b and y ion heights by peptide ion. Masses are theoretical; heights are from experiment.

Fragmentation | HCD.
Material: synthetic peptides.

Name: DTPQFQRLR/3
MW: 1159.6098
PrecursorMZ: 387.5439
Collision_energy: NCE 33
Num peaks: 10
175.119 190 y1
217.082 70 b2
286.685 20 y4(2+)
288.203 50 y2
360.219 170 y5(2+)
424.248 390 y6(2+)
472.775 999 y7(2+)
572.363 10 y4
719.431 50 y5
847.490 30 y6

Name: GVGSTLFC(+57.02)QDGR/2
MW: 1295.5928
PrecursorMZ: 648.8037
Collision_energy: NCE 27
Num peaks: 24
157.097 190 b2
175.119 20 y1
214.119 90 b3
232.140 160 y2
301.151 70 b4
347.167 70 y3
391.666 40 y6(2+)
402.198 30 b5
448.208 50 y7(2+)
475.226 120 y4
498.732 40 y8(2+)
515.282 30 b6
542.248 20 y9(2+)
570.759 60 y10(2+)
620.293 20 y11(2+)
635.257 509 y5
662.351 10 b7
782.325 999 y6
895.409 440 y7
996.457 320 y8
1065.467 20 b10
1083.489 80 y9
1122.488 30 b11
1140.510 380 y10

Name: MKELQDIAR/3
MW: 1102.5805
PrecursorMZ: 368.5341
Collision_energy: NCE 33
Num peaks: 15
175.119 779 y1
180.124 20 y3(2+)
237.637 90 y4(2+)
246.156 999 y2
260.143 120 b2
359.240 719 y3
373.181 30 b6(2+)
389.185 250 b3
474.267 729 y4
486.777 60 y8(2+)
502.269 40 b4
602.326 100 y5
715.410 150 y6
745.355 20 b6
844.452 120 y7

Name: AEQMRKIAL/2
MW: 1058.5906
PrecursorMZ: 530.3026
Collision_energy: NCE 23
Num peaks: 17
132.102 50 y1
201.087 200 b2
203.139 220 y2
316.223 40 y3
329.146 110 b3
372.695 60 b6(2+)
429.237 999 b7(2+)
430.263 500 y7(2+)
444.318 40 y4
464.755 949 b8(2+)
494.784 140 y8(2+)
600.419 60 y5
616.287 80 b5
731.460 140 y6
744.382 240 b6
857.466 260 b7
859.518 200 y7

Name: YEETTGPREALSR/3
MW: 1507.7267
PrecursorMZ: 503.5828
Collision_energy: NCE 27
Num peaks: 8
293.113 150 b2
414.738 20 y7(2+)
422.156 10 b3
443.249 50 y8(2+)
493.773 70 y9(2+)
544.296 190 y10(2+)
608.818 999 y11(2+)
673.339 519 y12(2+)

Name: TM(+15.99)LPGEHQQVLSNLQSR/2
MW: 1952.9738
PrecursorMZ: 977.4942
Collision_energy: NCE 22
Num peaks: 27
175.119 40 y1
249.090 80 b2
262.151 70 y2
362.174 110 b3
390.210 80 y3
503.294 50 y4
617.337 60 y5
645.291 90 b6
704.369 170 y6
782.350 100 b7
796.911 999 y14(2+)
817.453 150 y7
853.453 420 y15(2+)
910.409 80 b8
916.521 70 y8
926.970 30 y16(2+)
1038.467 70 b9
1044.580 80 y9
1137.536 110 b10
1172.638 90 y10
1250.620 150 b11
1309.697 110 y11
1337.652 20 b12
1564.779 50 b14
1592.814 100 y14
1692.837 30 b15
1779.869 30 b16

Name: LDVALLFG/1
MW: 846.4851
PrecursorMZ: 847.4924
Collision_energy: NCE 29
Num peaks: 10
223.108 70 y2
229.118 20 b2
328.187 100 b3
336.192 30 y3
399.224 549 b4
449.276 40 y4
512.308 999 b5
520.313 10 y5
625.392 529 b6
772.460 160 b7

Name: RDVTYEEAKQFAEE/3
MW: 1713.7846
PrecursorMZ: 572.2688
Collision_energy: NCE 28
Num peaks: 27
148.060 999 y1
272.135 20 b2
277.103 170 y2
348.140 40 y3
371.204 100 b3
382.682 40 b6(2+)
447.204 40 b7(2+)
472.251 330 b4
476.225 40 y8(2+)
482.722 10 b8(2+)
495.209 10 y4
546.770 30 b9(2+)
610.799 340 b10(2+)
623.267 20 y5
635.315 450 b5
684.333 370 b11(2+)
719.852 310 b12(2+)
751.362 90 y6
764.357 370 b6
784.373 300 b13(2+)
822.399 90 y7
893.400 300 b7
951.442 70 y8
964.437 390 b8
1080.484 20 y9
1092.532 100 b9
1220.591 10 b10

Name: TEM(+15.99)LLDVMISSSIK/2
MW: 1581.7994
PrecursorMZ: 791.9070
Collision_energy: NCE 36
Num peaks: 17
147.113 260 y1
231.098 500 b2
260.197 170 y2
347.229 210 y3
378.133 999 b3
434.261 340 y4
491.217 230 b4
521.293 809 y5
604.301 40 b5
634.377 470 y6
719.328 40 b6
765.417 629 y7
864.486 420 y8
979.513 989 y9
1092.597 699 y10
1205.681 340 y11
1352.716 40 y12

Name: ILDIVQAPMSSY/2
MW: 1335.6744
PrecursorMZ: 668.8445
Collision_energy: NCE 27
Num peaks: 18
182.081 539 y1
227.175 140 b2
269.113 440 y2
342.202 400 b3
356.145 130 y3
455.286 200 b4
487.186 20 y4
554.355 130 b5
584.238 999 y5
655.276 509 y6
682.413 160 b6
753.451 440 b7
783.334 90 y7
850.503 60 b8
882.403 30 y8
981.544 70 b9
1068.576 40 b10
1155.608 40 b11